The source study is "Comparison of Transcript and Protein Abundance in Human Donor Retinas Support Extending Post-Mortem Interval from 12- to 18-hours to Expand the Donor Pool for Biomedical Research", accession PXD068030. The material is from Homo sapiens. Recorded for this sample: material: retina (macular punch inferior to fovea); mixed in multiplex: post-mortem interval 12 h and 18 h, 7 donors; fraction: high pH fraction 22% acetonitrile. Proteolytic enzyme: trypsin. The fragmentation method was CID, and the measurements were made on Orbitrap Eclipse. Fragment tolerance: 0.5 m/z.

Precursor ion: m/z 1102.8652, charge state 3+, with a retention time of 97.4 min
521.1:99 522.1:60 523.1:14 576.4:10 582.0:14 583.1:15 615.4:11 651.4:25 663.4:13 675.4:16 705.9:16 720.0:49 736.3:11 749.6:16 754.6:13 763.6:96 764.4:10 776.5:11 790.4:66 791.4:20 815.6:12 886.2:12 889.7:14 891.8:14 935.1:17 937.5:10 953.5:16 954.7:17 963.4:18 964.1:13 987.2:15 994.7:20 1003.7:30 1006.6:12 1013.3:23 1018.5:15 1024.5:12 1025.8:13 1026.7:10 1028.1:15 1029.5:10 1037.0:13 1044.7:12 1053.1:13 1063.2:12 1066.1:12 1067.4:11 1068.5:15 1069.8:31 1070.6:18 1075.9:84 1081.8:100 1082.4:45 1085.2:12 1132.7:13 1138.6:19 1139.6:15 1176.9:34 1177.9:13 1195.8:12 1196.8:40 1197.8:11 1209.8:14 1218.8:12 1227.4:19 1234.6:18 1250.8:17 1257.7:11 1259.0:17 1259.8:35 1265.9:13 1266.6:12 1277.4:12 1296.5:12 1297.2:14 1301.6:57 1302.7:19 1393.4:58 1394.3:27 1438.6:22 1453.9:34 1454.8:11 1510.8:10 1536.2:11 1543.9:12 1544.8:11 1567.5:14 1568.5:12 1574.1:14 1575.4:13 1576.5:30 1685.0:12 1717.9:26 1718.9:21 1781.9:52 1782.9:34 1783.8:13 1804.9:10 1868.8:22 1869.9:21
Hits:
1. (+304.21)-EAAVDFSNYHSPSSM(+15.99)EESEIIFDLLR [0.99]
Theoretical neutral mass: 3305.5723 Da | Mass error: +0.5 ppm | Source protein: Rod cGMP-specific 3',5'-cyclic phosphodiesterase subunit alpha (PDE6A, P16499) | Stretches of unproven order: E1-A3, P12-S14, M15-E16, E17-S18, F22-D23, L24-R26
Ion assignments: 763.6 [b11(2+)], 790.4 [b5], 1301.6 [b9], 1781.9 [y15], 720.0 [b10(2+)], 1453.9 [b23(2+)], 1782.9 [y15+i], 1003.7 [y17(2+)], 1868.8 [y16], 1438.6 [b10], 1869.9 [y16+i], 791.4 [b5+i], 1138.6 [b8], 1302.7 [b9+i], 1234.6 [y10], 935.1 [y16(2+) or y24(3+)], 1259.0 [y21(2+)], 675.4 [b4], 1018.5 [y8], 1028.1 [b16-H2O(2+)], 1139.6 [b8+i], 889.7 [y7], 891.8 [y15(2+)], 1209.8 [b19(2+)], 663.4 [y5], 1037.0 [b16(2+)], 1024.5 [b7], 1085.2 [y18(2+)], 776.5 [y6], 576.4 [b3], 1510.8 [y12], 937.5 [b6]